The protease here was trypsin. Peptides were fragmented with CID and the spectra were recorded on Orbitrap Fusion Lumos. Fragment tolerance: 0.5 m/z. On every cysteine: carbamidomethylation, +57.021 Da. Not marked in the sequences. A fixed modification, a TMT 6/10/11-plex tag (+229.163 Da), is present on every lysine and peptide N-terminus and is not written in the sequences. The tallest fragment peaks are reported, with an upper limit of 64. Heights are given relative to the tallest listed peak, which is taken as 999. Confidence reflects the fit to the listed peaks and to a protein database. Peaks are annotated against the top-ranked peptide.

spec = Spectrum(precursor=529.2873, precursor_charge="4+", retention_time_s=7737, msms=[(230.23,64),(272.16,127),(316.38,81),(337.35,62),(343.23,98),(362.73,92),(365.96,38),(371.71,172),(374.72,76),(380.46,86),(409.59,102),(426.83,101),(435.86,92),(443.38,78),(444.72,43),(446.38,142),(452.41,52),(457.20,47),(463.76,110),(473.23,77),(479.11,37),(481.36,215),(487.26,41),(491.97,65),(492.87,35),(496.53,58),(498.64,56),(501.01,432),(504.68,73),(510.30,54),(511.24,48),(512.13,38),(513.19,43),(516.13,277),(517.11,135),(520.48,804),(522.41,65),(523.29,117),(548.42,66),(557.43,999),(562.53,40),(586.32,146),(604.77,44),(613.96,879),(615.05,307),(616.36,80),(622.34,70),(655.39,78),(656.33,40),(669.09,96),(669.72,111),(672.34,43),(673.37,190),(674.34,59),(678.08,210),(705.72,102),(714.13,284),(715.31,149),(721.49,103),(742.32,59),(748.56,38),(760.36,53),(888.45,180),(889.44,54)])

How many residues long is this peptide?
Peptide length = 16 residues.

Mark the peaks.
{"y2+": 272.16, "b1+": 343.23, "y6++": 374.72, "y10+++": 409.59, "y12+++": 481.36, "y8++": 501.01, "y9++": 557.43, "b3+": 586.32, "y10++": 613.96, "b4-H2O+": 655.39, "b4-H2O+ isotope": 656.33, "b4+": 673.37, "b4+ isotope": 674.34, "y11++": 678.08, "y12++": 721.49, "b5+": 760.36, "b6+": 888.45, "b6+ isotope": 889.44}

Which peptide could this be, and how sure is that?
IWGSSQLIDHPHLEPR
Confidence: secure, 99%